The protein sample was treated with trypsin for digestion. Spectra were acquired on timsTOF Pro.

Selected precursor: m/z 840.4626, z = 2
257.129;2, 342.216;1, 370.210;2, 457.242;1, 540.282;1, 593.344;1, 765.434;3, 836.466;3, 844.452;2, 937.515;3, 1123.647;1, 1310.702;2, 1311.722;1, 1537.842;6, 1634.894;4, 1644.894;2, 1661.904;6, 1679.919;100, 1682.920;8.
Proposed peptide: AAGGLSTK[Carbamidomethyl]TATAFGITR (prob. 0.75)
Neutral mass: 1678.911 Da
Labelled peaks:
257.129;2 b4, 342.216;1 a5, 370.210;2 b5, 457.242;1 b6, 540.282;1 b7-H2O, 593.344;1 y5, 765.434;3 y7, 836.466;3 y8, 844.452;2 b9, 937.515;3 y9, 1123.647;1 unassigned, 1310.702;2 y12, 1311.722;1 unassigned, 1537.842;6 y15, 1634.894;4 unassigned, 1644.894;2 unassigned, 1661.904;6 unassigned, 1679.919;100 p, 1682.920;8 unassigned.